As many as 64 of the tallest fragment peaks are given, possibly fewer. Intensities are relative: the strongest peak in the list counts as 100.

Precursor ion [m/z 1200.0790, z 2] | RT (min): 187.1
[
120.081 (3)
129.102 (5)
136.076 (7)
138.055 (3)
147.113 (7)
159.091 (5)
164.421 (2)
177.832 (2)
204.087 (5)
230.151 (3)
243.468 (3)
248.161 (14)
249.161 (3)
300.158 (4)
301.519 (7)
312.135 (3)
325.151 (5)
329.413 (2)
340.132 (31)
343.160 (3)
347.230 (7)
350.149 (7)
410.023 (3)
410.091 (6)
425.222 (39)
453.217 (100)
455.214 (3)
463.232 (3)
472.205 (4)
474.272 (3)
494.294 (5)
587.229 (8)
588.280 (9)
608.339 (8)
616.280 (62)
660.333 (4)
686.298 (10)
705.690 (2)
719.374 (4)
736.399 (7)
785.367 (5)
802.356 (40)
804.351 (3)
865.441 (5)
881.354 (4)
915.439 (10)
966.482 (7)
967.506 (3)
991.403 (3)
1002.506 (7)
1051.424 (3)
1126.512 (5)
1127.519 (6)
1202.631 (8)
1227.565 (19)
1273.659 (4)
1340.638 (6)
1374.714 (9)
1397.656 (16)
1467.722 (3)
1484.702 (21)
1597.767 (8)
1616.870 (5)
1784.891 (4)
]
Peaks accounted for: immonium F (120.081), y1-H2O (129.102), immonium Y (136.076), y1 (147.113), immonium W (159.091), y2-H2O (230.151), y2 (248.161), a3 (312.135), b3 (340.132), y3 (347.230), YW internal (350.149), a4 (425.222), b4 (453.217), LYW internal (463.232), y4 (494.294), a5 (588.280), y5 (608.339), b5 (616.280), y6-NH3 (719.374), y6 (736.399), b6 (802.356), y7 (865.441), b7 (915.439), y8 (966.482), y9 (1126.512), y9 13C (1127.519), y10 (1227.565), y11 (1340.638), y12 (1397.656), y13 (1484.702), y14 (1597.767)
Top candidate: C(+39.99)PVLYWLSGLTC(+57.02)TEQNFVTK
Probability correct: 70%
Not ruled out: none in contention

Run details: Derived from Dreissena rostriformis bugensis. Recorded for this sample: material: digestive gland. Digested with trypsin. Measured on Q Exactive HF-X.